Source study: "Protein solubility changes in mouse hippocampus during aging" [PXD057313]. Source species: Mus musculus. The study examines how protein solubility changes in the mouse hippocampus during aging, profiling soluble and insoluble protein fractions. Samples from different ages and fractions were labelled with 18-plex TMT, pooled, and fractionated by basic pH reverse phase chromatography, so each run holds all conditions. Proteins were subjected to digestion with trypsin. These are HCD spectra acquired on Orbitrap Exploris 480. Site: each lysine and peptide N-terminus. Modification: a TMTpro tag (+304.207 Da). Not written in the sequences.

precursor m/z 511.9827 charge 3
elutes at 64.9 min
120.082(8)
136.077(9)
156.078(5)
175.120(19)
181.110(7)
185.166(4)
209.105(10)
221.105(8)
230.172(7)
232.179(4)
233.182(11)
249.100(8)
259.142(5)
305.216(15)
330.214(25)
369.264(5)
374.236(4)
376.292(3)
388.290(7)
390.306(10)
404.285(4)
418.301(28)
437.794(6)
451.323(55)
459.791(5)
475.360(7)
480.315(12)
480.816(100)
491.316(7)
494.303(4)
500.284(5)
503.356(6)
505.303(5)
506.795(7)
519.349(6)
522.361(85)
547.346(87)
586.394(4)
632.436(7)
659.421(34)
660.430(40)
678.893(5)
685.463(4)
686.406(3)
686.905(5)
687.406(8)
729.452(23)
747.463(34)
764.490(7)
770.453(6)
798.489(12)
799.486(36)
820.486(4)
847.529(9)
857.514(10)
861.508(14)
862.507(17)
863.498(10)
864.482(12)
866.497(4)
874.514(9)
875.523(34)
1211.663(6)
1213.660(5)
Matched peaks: 181.110 is int HA-CO, 209.105 is int HA, 305.216 is intact tag, 330.214 is y3++, 390.306 is a1+, 418.301 is b1+, 451.323 is y1+, 494.303 is y6++, 506.795 is b6++, 519.349 is a2+, 522.361 is y2+, 547.346 is b2+, 632.436 is a3+, 659.421 is y3+, 660.430 is b3+, 729.452 is b4-H2O+, 747.463 is b4+, 770.453 is y4-NH3+, 847.529 is a5+, 857.514 is b5-H2O+, 874.514 is y5+, 875.523 is b5+
Peptide call: IEISQHAK
Est. probability: 99%
Other possibilities: none in contention
Chemical formula: C56[13C]14H118N14[15N]4O19; Calculated mass: 1532.9172 Da; Matched intensity: 57%; Backbone bonds with an ion: 7 of 7; Organism: Mus musculus; Neutral mass: 1532.926 Da; Residues whose order the peaks leave open: none